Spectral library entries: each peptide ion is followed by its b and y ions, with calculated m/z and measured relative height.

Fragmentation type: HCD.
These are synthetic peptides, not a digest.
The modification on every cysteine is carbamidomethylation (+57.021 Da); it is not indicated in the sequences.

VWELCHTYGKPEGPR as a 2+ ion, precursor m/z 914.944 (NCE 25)
286.155 33 b2
329.193 67 y3
415.198 67 b3
555.289 100 y5
707.848 67 y12 2+
740.405 33 y7
772.370 67 y13 2+
903.468 33 y8
1004.516 67 y9
1141.575 67 y10

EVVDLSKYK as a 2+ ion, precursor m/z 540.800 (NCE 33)
147.113 18 y1
229.118 82 b2
310.176 59 y2
319.697 6 y5 2+
328.187 11 b3
377.211 14 y6 2+
426.745 32 y7 2+
438.271 22 y3
443.214 6 b4
476.279 6 y8 2+
525.303 61 y4
638.387 54 y5
753.414 100 y6
852.483 86 y7
934.488 2 b8
951.551 3 y8

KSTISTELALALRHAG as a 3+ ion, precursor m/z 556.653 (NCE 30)
147.076 9 y2
216.134 9 b2
277.164 5 y5 2+
284.135 12 y3
312.682 11 y6 2+
369.224 30 y7 2+
374.198 6 b7 2+
404.743 20 y8 2+
430.266 5 b4
430.740 9 b8 2+
440.236 20 y4
461.285 12 y9 2+
466.258 9 b9 2+
553.320 43 y5
576.330 5 y11 2+
618.346 4 b6
619.846 23 y12 2+
624.358 100 y6
676.388 16 y13 2+
692.912 17 b13 2+
726.912 27 y14 2+
737.442 72 y7
747.388 47 b7
761.441 20 b14 2+
770.428 60 y15 2+
808.479 55 y8
860.472 32 b8
921.563 14 y9
931.509 34 b9
1044.594 4 b10
1238.685 7 y12

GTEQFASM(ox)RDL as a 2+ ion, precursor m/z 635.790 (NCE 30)
132.102 5 y1
159.076 17 b2
247.129 4 y2
288.119 7 b3
403.230 13 y3
416.178 11 b4
492.234 5 y8 2+
550.265 18 y4
563.246 10 b5
634.283 5 b6
637.297 77 y5
708.334 100 y6
855.403 92 y7
983.461 25 y8
1112.504 7 y9

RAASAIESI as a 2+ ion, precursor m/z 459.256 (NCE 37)
132.102 72 y1
219.134 62 y2
228.146 2 b2
299.183 2 b3
386.215 8 b4
457.252 100 b5
570.336 67 b6
699.378 72 b7
786.410 16 b8

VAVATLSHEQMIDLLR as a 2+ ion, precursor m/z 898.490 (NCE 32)
171.113 32 b2
175.119 28 y1
270.181 32 b3
288.203 8 y2
341.218 24 b4
401.287 44 y3
442.266 8 b5
516.314 16 y4
577.803 20 y9 2+
621.319 20 y10 2+
629.398 8 y5
677.861 8 y11 2+
728.385 20 y12 2+
754.893 4 b14 2+
760.439 12 y6
763.903 32 y13 2+
779.441 4 b8
813.438 40 y14 2+
848.956 8 y15 2+
888.497 56 y7
908.484 8 b9
1017.540 44 y8
1154.599 56 y9
1167.583 8 b11
1241.631 100 y10
1280.667 4 b12
1354.715 36 y11
1455.762 32 y12
1526.800 20 y13

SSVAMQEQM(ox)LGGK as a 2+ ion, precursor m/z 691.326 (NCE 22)
147.113 6 y1
175.071 5 b2
204.134 21 y2
261.156 48 y3
274.140 34 b3
345.177 65 b4
374.240 23 y4
453.721 5 y8 2+
476.217 35 b5
519.241 19 y9 2+
521.275 18 y5
554.760 47 y10 2+
604.294 60 y11 2+
647.810 4 y12 2+
649.334 35 y6
733.319 17 b7
778.376 64 y7
861.377 7 b8
906.435 100 y8
1008.412 13 b9
1037.475 82 y9
1108.513 65 y10
1121.497 22 b10
1178.518 13 b11
1207.581 5 y11
1235.539 5 b12

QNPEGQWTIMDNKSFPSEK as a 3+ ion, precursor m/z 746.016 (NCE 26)
147.113 2 y1
243.109 27 b2
460.240 14 y4
468.743 6 y8 2+
526.256 5 y9 2+
591.777 8 y10 2+
607.309 2 y5
648.319 2 y11 2+
694.341 8 y6
698.842 11 y12 2+
791.882 17 y13 2+
855.911 5 y14 2+
884.422 37 y15 2+
936.479 4 y8
948.943 9 y16 2+
997.470 100 y17 2+
1051.505 6 y9
1182.546 8 y10
1396.678 2 y12

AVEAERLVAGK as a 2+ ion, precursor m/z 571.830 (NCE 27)
147.113 25 y1
171.113 47 b2
204.134 48 y2
275.171 50 y3
300.155 12 b3
374.240 7 y4
422.256 17 y8 2+
486.777 61 y9 2+
536.311 35 y10 2+
643.425 13 y6
656.336 6 b6
769.420 20 b7
772.468 19 y7
843.505 44 y8
868.489 62 b8
939.526 60 b9
972.547 100 y9
996.547 38 b10

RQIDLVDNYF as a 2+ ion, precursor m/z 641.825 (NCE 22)
166.086 19 y1
285.167 2 b2
329.150 26 y2
363.219 6 b6 2+
398.251 7 b3
420.732 6 b7 2+
443.193 3 y3
477.754 18 b8 2+
513.278 7 b4
558.219 6 y4
559.285 60 b9 2+
626.362 25 b5
657.288 2 y5
725.430 64 b6
840.457 27 b7
954.500 100 b8
1117.564 26 b9

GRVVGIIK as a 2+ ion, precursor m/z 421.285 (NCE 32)
147.113 42 y1
214.130 3 b2
260.197 16 y2
313.198 2 b3
412.267 3 b4
430.302 3 y4
469.288 39 b5
529.371 2 y5
582.372 100 b6
628.439 2 y6
695.456 24 b7

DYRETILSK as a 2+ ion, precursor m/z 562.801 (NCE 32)
147.113 37 y1
234.145 78 y2
279.098 1 b2
333.148 3 b5 2+
347.229 19 y3
389.690 1 b6 2+
423.756 2 y7 2+
435.199 3 b3
460.313 2 y4
489.748 2 b8 2+
505.287 100 y8 2+
561.361 3 y5
564.241 3 b4
665.289 22 b5
690.403 3 y6
778.373 65 b6
891.457 66 b7
978.489 24 b8

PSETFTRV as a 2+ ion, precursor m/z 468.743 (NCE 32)
118.086 3 y1
185.092 14 b2
274.187 1 y2
314.135 4 b3
375.235 5 y3
410.203 2 b7 2+
415.182 1 b4
522.303 12 y4
623.351 32 y5
752.394 39 y6
819.400 2 b7
839.426 100 y7

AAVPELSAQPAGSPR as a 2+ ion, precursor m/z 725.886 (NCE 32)
143.081 12 b2
175.119 2 y1
242.150 9 b3
272.172 9 y2
359.204 2 y3
416.225 5 y4
468.245 2 b5
487.262 3 y5
492.267 2 y10 2+
581.329 2 b6
584.315 100 y6
605.315 69 y12 2+
654.849 6 y13 2+
712.374 31 y7
783.411 31 y8
870.443 67 y9
983.527 51 y10
1112.569 20 y11
1209.622 92 y12